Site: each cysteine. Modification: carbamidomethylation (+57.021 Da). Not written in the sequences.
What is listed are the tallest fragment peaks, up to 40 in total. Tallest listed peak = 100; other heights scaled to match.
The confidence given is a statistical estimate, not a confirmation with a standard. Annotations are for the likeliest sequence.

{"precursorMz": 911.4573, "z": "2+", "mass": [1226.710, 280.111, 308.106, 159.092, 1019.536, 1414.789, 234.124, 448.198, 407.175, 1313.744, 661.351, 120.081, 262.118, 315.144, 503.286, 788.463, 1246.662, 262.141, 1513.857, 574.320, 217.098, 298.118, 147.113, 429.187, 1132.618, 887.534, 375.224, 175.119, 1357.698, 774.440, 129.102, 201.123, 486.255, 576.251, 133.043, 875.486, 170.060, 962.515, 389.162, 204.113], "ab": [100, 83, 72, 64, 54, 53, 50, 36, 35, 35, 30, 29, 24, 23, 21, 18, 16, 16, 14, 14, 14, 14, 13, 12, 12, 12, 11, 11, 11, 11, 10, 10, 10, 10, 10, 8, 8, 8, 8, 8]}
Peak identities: 147.113 = y1; 262.141 = y2; 375.224 = y3; 503.286 = y4; 574.320 = y5; 661.351 = y6; 774.440 = y7; 875.486 = y8; 962.515 = y9; 1019.536 = y10; 1132.618 = y11; 1246.662 = y12; 262.118 = b2; 448.198 = b3; 576.251 = b4; 129.102 = y1-H2O; 486.255 = y4-NH3; 1357.698 = y13-NH3; 234.124 = a2; 201.123 = internal IS; 315.144 = internal WQ; 429.187 = internal WQN; 120.081 = imm(F); 159.092 = imm(W)
Match: NFWQNIGSTISAQIDK [high, 99%]
Mods: none; Mass error: -3.1 ppm; Share of listed intensity explained: 51%; Cleavages seen: 14 of 15; Measured neutral mass: 1820.900 Da; Order taken from the database: N1-F2

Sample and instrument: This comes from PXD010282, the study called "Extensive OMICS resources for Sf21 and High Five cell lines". Species in the dataset: Spodoptera frugiperda and Trichoplusia ni. Experimental condition: strain: Sf21; material: cells; extract: tryptic peptides, high pH reversed-phase prefractionated; method: MaxQuant Andromeda peak list, HCD FTMS. Peptides were produced with trypsin as the protease. The software merged each recognised isotope cluster into one peak at charge 1.